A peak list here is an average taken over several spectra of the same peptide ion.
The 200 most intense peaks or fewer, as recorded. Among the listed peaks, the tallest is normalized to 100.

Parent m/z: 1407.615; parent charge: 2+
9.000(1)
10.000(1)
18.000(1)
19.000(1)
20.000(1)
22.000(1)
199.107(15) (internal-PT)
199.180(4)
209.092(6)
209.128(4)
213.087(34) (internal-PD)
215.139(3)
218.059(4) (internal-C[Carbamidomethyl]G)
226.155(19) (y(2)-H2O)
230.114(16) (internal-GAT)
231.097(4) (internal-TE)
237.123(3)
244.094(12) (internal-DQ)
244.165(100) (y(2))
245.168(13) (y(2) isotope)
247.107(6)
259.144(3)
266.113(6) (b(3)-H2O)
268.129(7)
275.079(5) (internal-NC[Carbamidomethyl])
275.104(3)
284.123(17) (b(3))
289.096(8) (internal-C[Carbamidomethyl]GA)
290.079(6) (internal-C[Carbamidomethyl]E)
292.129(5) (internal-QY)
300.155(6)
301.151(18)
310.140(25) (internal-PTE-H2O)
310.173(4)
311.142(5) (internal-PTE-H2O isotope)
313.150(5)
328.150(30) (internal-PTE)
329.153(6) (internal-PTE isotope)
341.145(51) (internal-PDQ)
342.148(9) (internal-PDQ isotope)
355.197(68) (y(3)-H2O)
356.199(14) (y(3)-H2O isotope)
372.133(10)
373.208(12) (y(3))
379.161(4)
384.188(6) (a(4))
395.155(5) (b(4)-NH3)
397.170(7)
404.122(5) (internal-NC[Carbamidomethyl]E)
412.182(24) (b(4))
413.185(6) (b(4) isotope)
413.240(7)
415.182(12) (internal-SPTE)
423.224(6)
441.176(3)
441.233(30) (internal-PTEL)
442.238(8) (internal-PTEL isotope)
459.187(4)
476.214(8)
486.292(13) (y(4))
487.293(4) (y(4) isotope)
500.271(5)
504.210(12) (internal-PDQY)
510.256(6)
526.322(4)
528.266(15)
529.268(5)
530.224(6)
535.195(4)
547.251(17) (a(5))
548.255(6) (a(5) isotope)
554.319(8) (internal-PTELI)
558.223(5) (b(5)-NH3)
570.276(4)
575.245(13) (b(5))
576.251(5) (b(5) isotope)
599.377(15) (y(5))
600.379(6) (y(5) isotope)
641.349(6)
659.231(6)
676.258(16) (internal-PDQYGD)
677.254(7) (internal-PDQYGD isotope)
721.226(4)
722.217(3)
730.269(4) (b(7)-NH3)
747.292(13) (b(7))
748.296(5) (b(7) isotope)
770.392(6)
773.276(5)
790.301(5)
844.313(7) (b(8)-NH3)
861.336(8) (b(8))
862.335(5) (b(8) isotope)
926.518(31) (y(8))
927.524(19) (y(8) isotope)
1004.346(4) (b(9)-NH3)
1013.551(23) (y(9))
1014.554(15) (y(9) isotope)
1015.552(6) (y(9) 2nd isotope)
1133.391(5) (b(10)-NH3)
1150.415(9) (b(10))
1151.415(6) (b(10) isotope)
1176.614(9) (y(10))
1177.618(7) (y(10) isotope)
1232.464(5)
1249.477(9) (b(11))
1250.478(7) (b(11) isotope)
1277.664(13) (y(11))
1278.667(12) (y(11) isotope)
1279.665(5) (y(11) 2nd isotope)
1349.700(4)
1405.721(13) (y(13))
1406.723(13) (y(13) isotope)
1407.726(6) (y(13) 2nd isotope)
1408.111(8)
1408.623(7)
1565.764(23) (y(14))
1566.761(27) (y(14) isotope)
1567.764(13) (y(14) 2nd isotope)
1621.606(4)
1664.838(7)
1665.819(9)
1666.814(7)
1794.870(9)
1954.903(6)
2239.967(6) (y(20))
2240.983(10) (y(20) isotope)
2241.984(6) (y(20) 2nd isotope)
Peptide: APDQYGDNC[Carbamidomethyl]EVC[Carbamidomethyl]GATYSPTELIEPK (prob. 99%)
Modifications: carbamidomethylation on C9 and carbamidomethylation on C12
Explained intensity: 79%
Backbone bonds with an ion: 16 of 24

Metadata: Organism(s): Escherichia coli. Ions fragmented via HCD.